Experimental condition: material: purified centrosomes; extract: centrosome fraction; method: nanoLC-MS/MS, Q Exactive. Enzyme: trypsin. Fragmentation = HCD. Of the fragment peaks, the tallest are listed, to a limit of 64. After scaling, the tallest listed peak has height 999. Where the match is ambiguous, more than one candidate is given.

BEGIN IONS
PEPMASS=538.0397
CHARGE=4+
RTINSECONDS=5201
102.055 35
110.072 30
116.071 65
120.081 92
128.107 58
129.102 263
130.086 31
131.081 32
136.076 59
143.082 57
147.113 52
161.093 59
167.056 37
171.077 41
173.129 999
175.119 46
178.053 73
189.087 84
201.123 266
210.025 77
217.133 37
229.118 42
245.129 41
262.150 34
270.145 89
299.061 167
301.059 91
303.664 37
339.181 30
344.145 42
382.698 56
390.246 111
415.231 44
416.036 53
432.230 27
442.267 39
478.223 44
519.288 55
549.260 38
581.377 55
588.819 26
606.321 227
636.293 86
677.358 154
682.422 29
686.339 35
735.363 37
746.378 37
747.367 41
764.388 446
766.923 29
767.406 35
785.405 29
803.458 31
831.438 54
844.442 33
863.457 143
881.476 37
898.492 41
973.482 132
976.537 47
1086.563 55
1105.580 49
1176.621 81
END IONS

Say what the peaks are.
m/z 102.055: imm(E)
m/z 129.102: y1-H2O+
m/z 130.086: y1-NH3+
m/z 147.113: y1+
m/z 161.093: int(ST-CO)
m/z 171.077: int(ST-H2O)
m/z 173.129: a2+
m/z 189.087: int(ST)
m/z 201.123: b2+
m/z 229.118: int(VE)
m/z 270.145: b3-H2O+
m/z 303.664: y5++
m/z 339.181: y6++
m/z 344.145: int(VED)
m/z 382.698: y7++
m/z 390.246: y3+
m/z 432.230: y8++
m/z 442.267: int(LKAE)
m/z 519.288: y4+
m/z 588.819: y11++
m/z 606.321: y5+
m/z 677.358: y6+
m/z 746.378: y7-H2O+
m/z 747.367: y7-NH3+
m/z 764.388: y7+
m/z 766.923: y14++
m/z 831.438: y15++
m/z 863.457: y8+
m/z 976.537: y9+
m/z 1105.580: y10+
m/z 1176.621: y11+

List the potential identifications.
SLSTVEDLKAEIVSASESRK, probability 0.99

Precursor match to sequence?
The calculated value is m/z 538.0391, and the resulting error is +1.1 ppm.

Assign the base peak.
Assignment for m/z 173.129: a2+, i.e. the first 2 residues (SL), charge 1+, minus CO.

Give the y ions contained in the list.
y1, y3, y4, y5, y6, y7, y8, y9, y10, y11, y14 and y15.